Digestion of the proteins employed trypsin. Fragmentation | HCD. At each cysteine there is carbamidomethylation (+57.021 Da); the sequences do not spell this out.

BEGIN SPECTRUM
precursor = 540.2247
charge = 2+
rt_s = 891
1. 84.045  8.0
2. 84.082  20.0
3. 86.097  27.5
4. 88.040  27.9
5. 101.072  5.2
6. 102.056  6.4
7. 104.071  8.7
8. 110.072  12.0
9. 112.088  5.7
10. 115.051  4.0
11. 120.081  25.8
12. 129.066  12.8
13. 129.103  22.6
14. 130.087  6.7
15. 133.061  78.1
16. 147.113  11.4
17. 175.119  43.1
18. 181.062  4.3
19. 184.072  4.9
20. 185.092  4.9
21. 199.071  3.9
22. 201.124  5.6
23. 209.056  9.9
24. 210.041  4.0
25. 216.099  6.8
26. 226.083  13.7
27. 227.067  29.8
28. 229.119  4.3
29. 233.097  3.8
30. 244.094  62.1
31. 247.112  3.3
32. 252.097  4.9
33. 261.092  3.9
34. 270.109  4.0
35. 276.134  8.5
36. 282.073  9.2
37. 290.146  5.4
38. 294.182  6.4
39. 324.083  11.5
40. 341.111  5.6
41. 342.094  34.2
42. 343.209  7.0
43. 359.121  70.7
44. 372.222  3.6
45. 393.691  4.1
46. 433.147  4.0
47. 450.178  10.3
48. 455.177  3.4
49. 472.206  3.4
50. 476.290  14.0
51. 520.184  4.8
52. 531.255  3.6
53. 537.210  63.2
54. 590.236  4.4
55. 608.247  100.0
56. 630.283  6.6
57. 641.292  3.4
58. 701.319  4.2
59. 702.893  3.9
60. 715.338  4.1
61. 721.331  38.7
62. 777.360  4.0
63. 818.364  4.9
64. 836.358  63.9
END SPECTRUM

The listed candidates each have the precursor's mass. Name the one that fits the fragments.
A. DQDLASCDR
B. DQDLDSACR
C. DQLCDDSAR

A, DQDLASCDR.

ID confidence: 0.99
Fragment annotation:
| m/z | ion |
|---|---|
| 175.119 | y1+ |
| 290.146 | y2+ |
| 450.178 | y3+ |
| 537.210 | y4+ |
| 608.247 | y5+ |
| 721.331 | y6+ |
| 836.358 | y7+ |
| 244.094 | b2+ |
| 359.121 | b3+ |
| 472.206 | b4+ |
| 433.147 | y3-NH3+ |
| 520.184 | y4-NH3+ |
| 590.236 | y5-H2O+ |
| 226.083 | b2-H2O+ |
| 227.067 | b2-NH3+ |
| 341.111 | b3-H2O+ |
| 342.094 | b3-NH3+ |
| 455.177 | b4-NH3+ |
| 88.040 | a1+ |
| 216.099 | a2+ |
| 201.124 | internal DL-CO |
| 229.119 | internal DL |
| 84.045 | imm Q-NH3 |
| 86.097 | imm L/I |
| 101.072 | imm Q |
| 112.088 | imm R-NH3 |